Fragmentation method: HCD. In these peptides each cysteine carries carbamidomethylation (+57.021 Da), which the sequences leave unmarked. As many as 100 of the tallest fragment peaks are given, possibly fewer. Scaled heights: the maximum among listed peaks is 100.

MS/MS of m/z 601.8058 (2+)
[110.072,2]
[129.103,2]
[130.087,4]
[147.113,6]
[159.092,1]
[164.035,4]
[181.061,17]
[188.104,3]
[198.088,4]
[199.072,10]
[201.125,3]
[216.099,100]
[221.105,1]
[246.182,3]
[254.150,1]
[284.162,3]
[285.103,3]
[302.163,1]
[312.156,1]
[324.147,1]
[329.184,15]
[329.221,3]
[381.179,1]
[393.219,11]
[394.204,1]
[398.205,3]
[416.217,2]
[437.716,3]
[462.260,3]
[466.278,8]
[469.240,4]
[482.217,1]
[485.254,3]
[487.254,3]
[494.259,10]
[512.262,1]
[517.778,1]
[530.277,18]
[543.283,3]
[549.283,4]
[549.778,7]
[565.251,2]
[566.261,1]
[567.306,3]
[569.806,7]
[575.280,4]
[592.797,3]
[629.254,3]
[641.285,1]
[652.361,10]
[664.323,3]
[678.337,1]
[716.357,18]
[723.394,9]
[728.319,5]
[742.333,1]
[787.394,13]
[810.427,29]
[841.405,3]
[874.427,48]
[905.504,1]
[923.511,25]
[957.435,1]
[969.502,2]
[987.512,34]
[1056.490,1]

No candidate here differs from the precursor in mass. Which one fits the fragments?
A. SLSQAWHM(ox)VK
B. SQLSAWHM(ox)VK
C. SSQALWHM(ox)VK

The peptide is SQLSAWHM(ox)VK (B). Matches among the b and y ions: 12 for A, 17 for B and 8 for C.

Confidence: 99%
Fragment annotation:
110.072 → imm H
129.103 → y1-H2O+
130.087 → y1-NH3+
147.113 → y1+
159.092 → imm W
188.104 → a2+
198.088 → b2-H2O+
199.072 → b2-NH3+
201.125 → int LS
216.099 → b2+
246.182 → y2+
285.103 → int HM(ox)
312.156 → b3-NH3+
324.147 → int WH
329.184 → b3+
329.221 → y3-CH4SO+
393.219 → y3+
394.204 → y6++
398.205 → b4-H2O+
416.217 → b4+
437.716 → y7++
462.260 → y8-CH4SO++
466.278 → y4-CH4SO+
469.240 → b5-H2O+
482.217 → int SAWH
485.254 → y8-H2O++
487.254 → b5+
494.259 → y8++
530.277 → y4+
549.283 → y9-H2O++
549.778 → y9-NH3++
569.806 → parent-CH4SO++
592.797 → parent-H2O++
652.361 → y5-CH4SO+
716.357 → y5+
723.394 → y6-CH4SO+
787.394 → y6+
810.427 → y7-CH4SO+
874.427 → y7+
923.511 → y8-CH4SO+
957.435 → b8+
969.502 → y8-H2O+
987.512 → y8+
1056.490 → b9+